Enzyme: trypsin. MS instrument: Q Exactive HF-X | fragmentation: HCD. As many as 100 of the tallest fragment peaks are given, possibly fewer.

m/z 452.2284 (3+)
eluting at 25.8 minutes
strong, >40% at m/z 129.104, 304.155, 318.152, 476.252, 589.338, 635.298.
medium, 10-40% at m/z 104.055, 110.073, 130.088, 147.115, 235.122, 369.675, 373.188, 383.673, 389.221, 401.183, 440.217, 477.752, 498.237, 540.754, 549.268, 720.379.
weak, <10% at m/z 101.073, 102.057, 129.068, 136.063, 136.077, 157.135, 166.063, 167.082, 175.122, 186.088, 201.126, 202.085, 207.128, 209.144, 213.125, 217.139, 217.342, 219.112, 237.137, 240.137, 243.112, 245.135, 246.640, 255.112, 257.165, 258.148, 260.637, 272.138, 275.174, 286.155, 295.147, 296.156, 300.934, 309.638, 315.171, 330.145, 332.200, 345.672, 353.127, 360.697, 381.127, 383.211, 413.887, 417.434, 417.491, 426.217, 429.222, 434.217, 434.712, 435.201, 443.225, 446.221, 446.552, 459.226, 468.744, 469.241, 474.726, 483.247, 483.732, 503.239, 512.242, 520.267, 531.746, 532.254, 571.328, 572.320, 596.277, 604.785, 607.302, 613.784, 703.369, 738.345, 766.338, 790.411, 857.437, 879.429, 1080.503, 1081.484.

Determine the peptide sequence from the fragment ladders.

Precursor at m/z 452.2284 and 3+, hence neutral mass 1353.663 Da.

y series, reading in from the C-terminus, initial value water plus a proton (19.018):
y1 147.115: +128.097 = K
y2 275.174: +128.059 = Q
y3 332.200: +57.026 = G
y4 389.221: +57.021 = G
y5 476.252: +87.031 = S
y6 589.338: +113.086 = L/I
y7 720.379: +131.041 = M
y8 857.437: +137.058 = H
From the final y ion to the full peptide (MH+): 497.23 = unidentified residues

b ions, from the N-terminus, starting at a proton (1.007):
b2 272.138: +271.131 = a gap (could be D + R, in either order)
b3 401.183: +129.045 = E
b4 498.237: +97.054 = P
b5 635.298: +137.061 = H
b6 766.338: +131.040 = M
b7 879.429: +113.091 = L/I
b ion 1080.503: +201.074 = a gap (could be N + S, in either order)
From: last b ion; to: whole peptide (MH+ - H2O); difference: 256.16 = a gap (could be K + Q, in either order)

Together the steps give [gap 271.131]EPHMLSGGQK, with each open stretch written as its mass. Any L could be I.

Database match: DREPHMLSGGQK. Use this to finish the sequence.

DR accounts for the 271.131 gap (calc. 271.128).
Calculated mass 1353.646 Da; observed 1353.663 Da.

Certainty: confident, 99%
Peak labels: 101.07 -> imm(Q) | 102.06 -> imm(E) | 104.06 -> imm(M) | 110.07 -> imm(H) | 129.10 -> y1-H2O | 130.09 -> y1-NH3 | 147.12 -> y1 | 186.09 -> internal GQ | 201.13 -> internal LS | 202.09 -> internal SGG | 207.13 -> internal PH-CO | 217.14 -> internal ML-CO | 235.12 -> internal PH | 243.11 -> internal GGQ | 245.14 -> internal ML | 255.11 -> b2-NH3 | 257.17 -> y2-H2O | 258.15 -> y2-NH3 | 272.14 -> b2 | 275.17 -> y2 | 286.16 -> internal RE | 309.64 -> b5-NH3++ | 315.17 -> y3-NH3 | 318.15 -> b5++ | 330.15 -> internal SGGQ | 332.20 -> y3 | 360.70 -> y7++ | 373.19 -> a3 | 383.21 -> internal REP | 383.67 -> b6++ | 389.22 -> y4 | 401.18 -> b3 | 413.89 -> y11+++ | 429.22 -> y8++ | 440.22 -> b7++ | 446.22 -> prec-H2O+++ | 446.55 -> prec-NH3+++ | 459.23 -> y5-NH3 | 468.74 -> y9-H2O++ | 469.24 -> y9-NH3++ | 474.73 -> b8-H2O++ | 476.25 -> y5 | 477.75 -> y9++ | 483.73 -> b8++ | 498.24 -> b4 | 503.24 -> b9-H2O++ | 512.24 -> b9++ | 520.27 -> internal REPH | 531.75 -> b10-H2O++ | 540.75 -> b10++ | 571.33 -> y6-H2O | 589.34 -> y6 | 596.28 -> b11-NH3++ | 604.79 -> b11++ | 607.30 -> a5 | 635.30 -> b5 | 720.38 -> y7 | 738.35 -> a6 | 766.34 -> b6 | 857.44 -> y8 | 879.43 -> b7 | 1080.50 -> b10